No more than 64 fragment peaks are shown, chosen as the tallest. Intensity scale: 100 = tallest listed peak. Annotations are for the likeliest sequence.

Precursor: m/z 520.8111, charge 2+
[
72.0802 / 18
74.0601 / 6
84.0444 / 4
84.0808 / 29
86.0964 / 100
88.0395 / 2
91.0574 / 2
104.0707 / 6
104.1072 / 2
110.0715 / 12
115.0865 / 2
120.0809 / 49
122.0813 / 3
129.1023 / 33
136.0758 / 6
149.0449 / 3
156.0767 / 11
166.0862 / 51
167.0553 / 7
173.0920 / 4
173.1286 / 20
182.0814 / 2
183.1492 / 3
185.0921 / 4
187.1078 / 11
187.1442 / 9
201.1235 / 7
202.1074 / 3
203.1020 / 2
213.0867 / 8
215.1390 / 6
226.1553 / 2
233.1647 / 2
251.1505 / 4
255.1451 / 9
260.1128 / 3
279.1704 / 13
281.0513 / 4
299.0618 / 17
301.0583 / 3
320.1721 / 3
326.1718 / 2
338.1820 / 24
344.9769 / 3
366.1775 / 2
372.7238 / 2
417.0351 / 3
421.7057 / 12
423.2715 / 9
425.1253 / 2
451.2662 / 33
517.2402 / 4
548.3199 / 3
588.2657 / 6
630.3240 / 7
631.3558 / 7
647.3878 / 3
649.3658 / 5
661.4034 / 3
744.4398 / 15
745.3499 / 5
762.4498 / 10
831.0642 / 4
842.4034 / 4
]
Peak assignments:
immonium L/I	86.10
y1	166.09
immonium F	120.08
b4	451.27
b3	338.18
a2	173.13
b7-18	744.44
y2	279.17
immonium H	110.07
b7	762.45
int. IT-28	187.14
a4	423.27
b2	201.12
int. IT	215.14
immonium T	74.06
int. HI	251.15
b6	661.40
b5	548.32
b3-18	320.17
b7-18^2	372.72
Interpretation: LSHIPITLF - 99%
Modified residues: none | Chemical formula: C51H81N11O12 | Mass error: +1.0 ppm | Share of listed intensity explained: 58% | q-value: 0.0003 | From protein: Sigma intracellular receptor 2 (TMEM97, Q5BJF2) | Protein's organism: Homo sapiens | Neutral mass: 1039.608 Da | Order taken from the database: L1-S2
Another precursor seems to contribute: SIPDIFDVH [z=2] - y1 156.08, y2 255.15, y4 517.24, y5 630.32, y6 745.35, y7 842.40

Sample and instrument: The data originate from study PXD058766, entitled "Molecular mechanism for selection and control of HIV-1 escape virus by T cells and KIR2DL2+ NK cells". The study's record names Homo sapiens and Human immunodeficiency virus 1. Keep in mind that nobody digested this sample with a protease before measuring it. Tandem mass spectra were obtained on Q Exactive HF.